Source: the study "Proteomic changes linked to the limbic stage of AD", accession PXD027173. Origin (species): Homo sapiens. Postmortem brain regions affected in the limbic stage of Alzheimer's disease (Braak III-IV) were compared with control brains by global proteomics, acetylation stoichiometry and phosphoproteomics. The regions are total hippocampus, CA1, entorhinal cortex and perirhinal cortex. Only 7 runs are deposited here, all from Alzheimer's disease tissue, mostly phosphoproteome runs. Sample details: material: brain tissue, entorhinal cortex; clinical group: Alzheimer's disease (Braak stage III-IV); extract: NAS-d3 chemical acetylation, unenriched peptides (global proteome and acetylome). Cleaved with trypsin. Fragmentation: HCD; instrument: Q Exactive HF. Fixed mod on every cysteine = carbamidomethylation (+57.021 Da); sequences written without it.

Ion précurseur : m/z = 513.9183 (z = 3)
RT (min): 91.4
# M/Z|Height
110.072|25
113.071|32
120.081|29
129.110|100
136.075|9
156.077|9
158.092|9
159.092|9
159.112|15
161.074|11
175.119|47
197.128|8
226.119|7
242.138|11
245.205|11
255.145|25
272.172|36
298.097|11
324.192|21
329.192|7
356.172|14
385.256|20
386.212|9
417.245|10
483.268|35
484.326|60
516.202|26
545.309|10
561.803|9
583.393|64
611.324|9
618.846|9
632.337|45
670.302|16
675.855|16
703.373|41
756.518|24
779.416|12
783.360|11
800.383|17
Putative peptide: SVGWEMAPAGAPGPGR [probable]
Modified residues: none
Bonds covered: 6 of 15
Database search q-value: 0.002
From protein: Immunoglobulin superfamily member 8 (IGSF8, Q969P0)
Location: 342-357
Precursor neutral mass: 1538.733 Da
Specificity: one end was not made by the enzyme
Peak annotations:
158.092,y1-17
159.092,imm. W
159.112,a2
175.119,y1
226.119,b3-18
242.138,y5(2+)
329.192,y3
386.212,y4
483.268,y5
611.324,y7
779.416,y9